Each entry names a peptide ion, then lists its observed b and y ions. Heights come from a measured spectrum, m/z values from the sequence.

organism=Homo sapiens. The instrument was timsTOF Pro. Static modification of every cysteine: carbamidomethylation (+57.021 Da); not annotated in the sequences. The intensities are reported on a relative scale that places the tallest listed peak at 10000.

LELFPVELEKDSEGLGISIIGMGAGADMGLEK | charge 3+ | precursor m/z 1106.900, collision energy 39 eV
• pic 276.155 / 3408 y2
• pic 356.218 / 5737 b3
• pic 446.261 / 3467 y4
• pic 503.286 / 3977 b4
• pic 577.301 / 3635 y5
• pic 600.339 / 4773 b5
• pic 625.299 / 4717 y13 2+
• pic 692.328 / 4829 y6
• pic 699.408 / 1989 b6
• pic 725.357 / 4773 y15 2+
• pic 763.365 / 5342 y7
• pic 765.390 / 4944 b13 2+
• pic 810.410 / 3523 y17 2+
• pic 820.387 / 10000 y8
• pic 850.443 / 6421 b15 2+
• pic 878.954 / 4092 b16 2+
• pic 891.424 / 3977 y9
• pic 895.463 / 5229 y19 2+
• pic 935.496 / 3240 b17 2+
• pic 941.534 / 6079 b8
• pic 948.445 / 4204 y10
• pic 979.012 / 4773 b18 2+
• pic 1035.554 / 2102 b19 2+
• pic 1079.486 / 2954 y11
• pic 1092.096 / 4319 b20 2+
• pic 1120.607 / 4148 b21 2+
• pic 1136.507 / 8638 y12
• pic 1186.127 / 5625 b22 2+
• pic 1214.638 / 3635 b23 2+
• pic 1249.592 / 4204 y13
• pic 1250.156 / 3408 b24 2+
• pic 1313.699 / 1307 b11
• pic 1360.180 / 1648 y27 2+
• pic 1362.676 / 3467 y14
• pic 1371.699 / 4260 b27 2+
• pic 1408.706 / 3408 y28 2+
• pic 1437.219 / 4546 b28 2+
• pic 1449.708 / 2783 y15

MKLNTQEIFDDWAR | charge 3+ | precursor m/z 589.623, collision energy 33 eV
• pic 358.692 / 5508 b6 2+
• pic 432.235 / 10000 y3
• pic 487.270 / 4102 b4
• pic 547.262 / 7979 y4
• pic 588.317 / 7080 b5
• pic 662.289 / 8032 y5
• pic 716.376 / 2979 b6
• pic 809.358 / 2472 y6
• pic 818.410 / 1686 y13 2+
• pic 845.419 / 3484 b7
• pic 922.442 / 3596 y7
• pic 958.503 / 3259 b8
• pic 1051.484 / 2810 y8

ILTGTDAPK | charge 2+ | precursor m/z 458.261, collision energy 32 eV
• pic 244.166 / 9238 y2
• pic 315.203 / 7710 y3
• pic 531.277 / 2457 y5
• pic 588.299 / 7119 y6
• pic 672.356 / 8389 b7
• pic 689.346 / 10000 y7
• pic 802.430 / 5254 y8

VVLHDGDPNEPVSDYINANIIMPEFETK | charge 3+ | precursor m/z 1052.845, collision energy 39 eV
• pic 377.203 / 6450 y3
• pic 524.271 / 4355 y4
• pic 538.754 / 6934 b10 2+
• pic 564.314 / 3225 b5
• pic 736.362 / 3064 b7
• pic 737.844 / 7178 b14 2+
• pic 750.367 / 7905 y6
• pic 819.376 / 8789 b15 2+
• pic 841.927 / 5566 y14 2+
• pic 881.407 / 5806 y7
• pic 932.939 / 7178 b17 2+
• pic 947.458 / 3145 b9
• pic 968.458 / 6372 b18 2+
• pic 994.491 / 5566 y8
• pic 1025.479 / 8628 b19 2+
• pic 1076.501 / 8789 b10
• pic 1082.021 / 5566 b20 2+
• pic 1107.575 / 4355 y9
• pic 1138.563 / 10000 b21 2+
• pic 1204.083 / 6694 b22 2+
• pic 1221.618 / 887 y10
• pic 1272.622 / 4839 b12
• pic 1292.656 / 2822 y11
• pic 1406.698 / 4678 y12
• pic 1474.681 / 4355 b14
• pic 1519.782 / 4919 y13

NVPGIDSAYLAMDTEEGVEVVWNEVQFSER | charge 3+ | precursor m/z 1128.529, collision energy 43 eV
• pic 391.194 / 9370 y3
• pic 597.781 / 10000 y9 2+
• pic 666.321 / 5586 y5
• pic 765.389 / 9370 y6
• pic 894.432 / 2974 y7
• pic 917.436 / 4143 b9
• pic 1008.474 / 2072 y8
• pic 1293.622 / 5225 y10

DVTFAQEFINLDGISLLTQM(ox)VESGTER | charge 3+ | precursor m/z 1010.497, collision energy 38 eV
• pic 405.209 / 10000 y3
• pic 462.231 / 8218 y4
• pic 534.256 / 5444 b5
• pic 549.263 / 7031 y5
• pic 662.314 / 8418 b6
• pic 678.305 / 5249 y6
• pic 733.861 / 9604 y13 2+
• pic 777.374 / 7822 y7
• pic 791.357 / 4653 b7
• pic 924.409 / 5444 y8
• pic 938.425 / 7031 b8
• pic 1052.468 / 7227 y9
• pic 1120.067 / 8418 y20 2+

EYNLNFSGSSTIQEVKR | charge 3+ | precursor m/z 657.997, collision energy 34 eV
• pic 524.293 / 9160 y9 2+
• pic 531.325 / 10000 y4
• pic 552.804 / 5464 y10 2+
• pic 596.320 / 4539 y11 2+
• pic 634.283 / 8320 b5
• pic 659.383 / 3865 y5
• pic 669.854 / 4707 y12 2+
• pic 726.876 / 5713 y13 2+
• pic 772.468 / 4707 y6
• pic 873.515 / 5630 y7
• pic 960.547 / 6304 y8
• pic 1104.601 / 6050 y10
• pic 1191.633 / 4873 y11

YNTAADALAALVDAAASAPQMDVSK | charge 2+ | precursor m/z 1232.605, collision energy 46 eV
• pic 379.161 / 5044 b3
• pic 579.281 / 6221 y5
• pic 636.262 / 7393 b6
• pic 707.299 / 10000 b7
• pic 804.392 / 5376 y7
• pic 820.384 / 6050 b8
• pic 875.429 / 8403 y8
• pic 891.421 / 4370 b9
• pic 962.458 / 6387 b10
• pic 962.461 / 3950 y9
• pic 1033.498 / 5293 y10
• pic 1075.542 / 4790 b11
• pic 1104.535 / 6470 y11
• pic 1174.610 / 2354 b12
• pic 1175.573 / 5210 y12
• pic 1290.599 / 8066 y13
• pic 1431.711 / 2354 b15
• pic 1502.752 / 6050 y15

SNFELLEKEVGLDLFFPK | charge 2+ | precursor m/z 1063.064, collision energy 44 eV
• pic 478.193 / 2537 b4
• pic 538.302 / 10000 y4
• pic 591.277 / 3184 b5
• pic 651.386 / 2189 y5
• pic 704.361 / 2886 b6
• pic 833.404 / 2686 b7
• pic 1035.587 / 1393 y9
• pic 1189.610 / 2886 b10

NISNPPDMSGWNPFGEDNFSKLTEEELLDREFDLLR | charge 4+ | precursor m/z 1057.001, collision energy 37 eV
• pic 429.209 / 7319 b4
• pic 526.262 / 7012 b5
• pic 738.342 / 7939 b7
• pic 869.382 / 1959 b8
• pic 1010.042 / 1134 y16 2+
• pic 1053.557 / 8452 y17 2+
• pic 1334.659 / 10000 y22 2+

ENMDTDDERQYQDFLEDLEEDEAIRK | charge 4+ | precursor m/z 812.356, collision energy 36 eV
• pic 609.304 / 2588 y10 2+
• pic 616.378 / 8237 y5
• pic 673.825 / 7178 y11 2+
• pic 731.405 / 6587 y6
• pic 821.262 / 10000 b7
• pic 925.444 / 9175 y15 2+
• pic 989.490 / 9058 y8